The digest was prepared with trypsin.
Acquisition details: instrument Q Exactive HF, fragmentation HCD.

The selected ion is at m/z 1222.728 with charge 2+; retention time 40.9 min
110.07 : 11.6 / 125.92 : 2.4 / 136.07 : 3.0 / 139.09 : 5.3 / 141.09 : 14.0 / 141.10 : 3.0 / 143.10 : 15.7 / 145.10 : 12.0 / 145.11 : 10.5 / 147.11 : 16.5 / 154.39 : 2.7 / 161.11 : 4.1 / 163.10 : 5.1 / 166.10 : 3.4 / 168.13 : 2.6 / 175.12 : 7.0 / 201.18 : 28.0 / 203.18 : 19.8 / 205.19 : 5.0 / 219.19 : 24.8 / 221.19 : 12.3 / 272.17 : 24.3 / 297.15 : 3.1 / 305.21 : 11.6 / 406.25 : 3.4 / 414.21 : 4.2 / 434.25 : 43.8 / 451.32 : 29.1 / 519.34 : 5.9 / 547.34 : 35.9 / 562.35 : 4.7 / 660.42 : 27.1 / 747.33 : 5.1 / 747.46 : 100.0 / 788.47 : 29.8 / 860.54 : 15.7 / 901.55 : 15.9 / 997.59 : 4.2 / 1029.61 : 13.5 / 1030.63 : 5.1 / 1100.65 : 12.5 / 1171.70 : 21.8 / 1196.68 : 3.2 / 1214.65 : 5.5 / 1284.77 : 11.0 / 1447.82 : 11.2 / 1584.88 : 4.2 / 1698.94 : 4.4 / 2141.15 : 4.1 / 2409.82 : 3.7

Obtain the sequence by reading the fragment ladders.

For precursor m/z 1222.728 and charge 2+: neutral mass 2443.441 Da.

y series, read from the C-terminus, beginning at water plus a proton (19.018):
y1 451.32: +432.30 = K(+304.21)
y ion 747.46: +296.14 = a gap (residues unknown)
y ion 860.54: +113.08 = L/I
y ion 997.59: +137.05 = H
From the last y ion to the whole peptide (MH+): 1446.86 = a gap (residues unknown)

In the b series, reading runs from the N-terminus and begins at a proton (1.007):
b1 434.25: +433.24 = E with the terminal +304.21
b2 547.34: +113.09 = L/I
b3 660.42: +113.08 = L/I
b4 788.47: +128.05 = Q
b5 901.55: +113.08 = L/I
b6 1029.61: +128.06 = Q
b7 1100.65: +71.04 = A
b8 1171.70: +71.05 = A
b9 1284.77: +113.07 = L/I
b10 1447.82: +163.05 = Y
b11 1584.88: +137.06 = H

Putting the steps together: [iTRAQ8plex]-ELLQLQAALYHL[gap 296.14]K[iTRAQ8plex]. This is not a full sequence. Any L could be I.

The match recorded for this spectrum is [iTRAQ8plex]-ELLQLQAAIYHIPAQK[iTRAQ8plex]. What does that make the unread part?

PAQ accounts for the 296.14 gap (calc. 296.148).
Total: 2443.441 Da calculated, 2443.441 Da from the precursor.

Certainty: firm
Explained peaks:
- y4, 747.46
- b1, 434.25
- b2, 547.34
- b4, 788.47
- y1, 451.32
- b3, 660.42
- b8, 1171.70
- b5, 901.55
- y5, 860.54
- b6, 1029.61
- b7, 1100.65
- Imm-H, 110.07
- b10, 1447.82
- b9, 1284.77
- a2, 519.34
- y2-NH3, 562.35
- internal IYH, 414.21
- y6, 997.59
- b11, 1584.88
- a1, 406.25
- internal PAQ, 297.15
- Imm-Y, 136.07